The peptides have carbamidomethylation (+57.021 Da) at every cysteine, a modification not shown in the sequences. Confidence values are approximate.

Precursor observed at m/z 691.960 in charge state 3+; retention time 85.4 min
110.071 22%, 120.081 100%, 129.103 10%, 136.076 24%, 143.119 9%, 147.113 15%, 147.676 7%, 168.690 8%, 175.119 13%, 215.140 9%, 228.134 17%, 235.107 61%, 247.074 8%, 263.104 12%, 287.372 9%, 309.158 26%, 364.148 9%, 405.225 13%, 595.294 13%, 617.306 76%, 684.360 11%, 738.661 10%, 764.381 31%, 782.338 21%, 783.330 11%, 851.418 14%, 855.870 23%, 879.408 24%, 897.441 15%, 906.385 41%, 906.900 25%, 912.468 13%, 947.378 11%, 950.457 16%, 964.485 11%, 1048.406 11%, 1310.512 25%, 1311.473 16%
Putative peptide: DFTFNQDSFADFPDMVR with a sodium ion in place of a proton (+21.982 Da) (unlocalised), 0.90
Protein match: Lysosomal alpha-glucosidase (Gaa, P70699); Taxon: Mus musculus; Observed mass: 2072.858 Da
Peak assignments:
110.071 22% (none), 120.081 100% (imm. F), 129.103 10% (none), 136.076 24% (none), 143.119 9% (none), 147.113 15% (none), 147.676 7% (none), 168.690 8% (none), 175.119 13% (y1), 215.140 9% (none), 228.134 17% (none), 235.107 61% (a2), 247.074 8% (internal DM), 263.104 12% (b2), 287.372 9% (none), 309.158 26% (y5^2), 364.148 9% (b3), 405.225 13% (y3), 595.294 13% (none), 617.306 76% (y5), 684.360 11% (none), 738.661 10% (none), 764.381 31% (y6), 782.338 21% (y13^2), 783.330 11% (none), 851.418 14% (none), 855.870 23% (y14^2), 879.408 24% (y7), 897.441 15% (none), 906.385 41% (y15^2), 906.900 25% (none), 912.468 13% (none), 947.378 11% (none), 950.457 16% (y8), 964.485 11% (none), 1048.406 11% (none), 1310.512 25% (b11), 1311.473 16% (none)

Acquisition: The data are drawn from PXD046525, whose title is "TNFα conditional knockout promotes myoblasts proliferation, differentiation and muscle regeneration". The specimen is from Mus musculus. Sample conditions: material: primary myoblasts; genotype: floxed control (Tnf flox); time: 2 days differentiation; extract: cytoplasmic protein fraction. The peptides come from proteins digested with trypsin. The spectra come from Orbitrap Exploris 480, and fragmentation was by HCD.